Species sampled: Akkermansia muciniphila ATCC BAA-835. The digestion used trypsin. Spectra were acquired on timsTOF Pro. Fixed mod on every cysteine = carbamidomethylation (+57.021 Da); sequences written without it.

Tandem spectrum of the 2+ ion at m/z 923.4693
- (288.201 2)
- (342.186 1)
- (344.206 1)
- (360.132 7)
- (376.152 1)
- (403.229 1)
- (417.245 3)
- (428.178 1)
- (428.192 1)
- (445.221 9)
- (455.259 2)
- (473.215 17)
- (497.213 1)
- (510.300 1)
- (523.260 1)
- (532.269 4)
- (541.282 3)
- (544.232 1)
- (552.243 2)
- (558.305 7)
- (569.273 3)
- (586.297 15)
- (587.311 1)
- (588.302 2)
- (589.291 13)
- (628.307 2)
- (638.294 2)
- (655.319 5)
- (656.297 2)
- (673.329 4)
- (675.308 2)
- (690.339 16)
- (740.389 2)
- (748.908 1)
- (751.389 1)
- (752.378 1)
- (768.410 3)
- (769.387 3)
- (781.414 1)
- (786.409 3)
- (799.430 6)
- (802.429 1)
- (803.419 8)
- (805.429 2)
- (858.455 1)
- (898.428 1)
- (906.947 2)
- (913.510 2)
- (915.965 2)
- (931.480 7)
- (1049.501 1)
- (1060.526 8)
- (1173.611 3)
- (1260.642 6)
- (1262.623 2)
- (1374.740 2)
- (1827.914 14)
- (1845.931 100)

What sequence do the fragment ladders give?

The precursor has m/z 923.4693 and charge 2+, which gives a neutral mass of 1844.924 Da.

y series, read from the C-terminus, starting from water plus a proton (19.018):
y2 288.201: +269.183 = a gap that fits L/I + R (order open)
y3 417.245: +129.044 = E
y4 532.269: +115.024 = D
y5 589.291: +57.022 = G
y6 690.339: +101.048 = T
y7 803.419: +113.080 = L/I
y8 931.480: +128.061 = Q
y9 1060.526: +129.046 = E
y10 1173.611: +113.085 = L/I
y11 1260.642: +87.031 = S
Last y ion to MH+: 585.29 = residues not identified by this step

In the b series, reading runs from the N-terminus and begins at a proton (1.007):
b? 360.132: +359.125 = residues not identified by this step
b? 473.215: +113.083 = L/I
b? 586.297: +113.082 = L/I
b? 673.329: +87.032 = S
b? 786.409: +113.080 = L/I

Combined: <359.125>LLSLEQLTGDE<269.183>. These steps give only the mass of each gap. L stands for leucine or isoleucine, which have the same mass.

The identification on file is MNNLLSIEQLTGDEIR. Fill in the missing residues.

- MNN: calculated 359.126, observed 359.125
- IR: calculated 269.185, observed 269.183
Its calculated mass is 1844.930 Da, and the precursor gives 1844.924.

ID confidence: 99%
Peak identities:
288.201,y2+
417.245,y3+
532.269,y4+
589.291,y5+
690.339,y6+
803.419,y7+
931.480,y8+
1060.526,y9+
1173.611,y10+
587.311,y10++
1260.642,y11+
360.132,b3+
473.215,b4+
586.297,b5+
673.329,b6+
786.409,b7+
569.273,b5-NH3+
655.319,b6-H2O+
656.297,b6-NH3+
768.410,b7-H2O+
769.387,b7-NH3+
898.428,b8-NH3+
445.221,a4+
558.305,a5+
1845.931,precursor+
455.259,internal-NNLL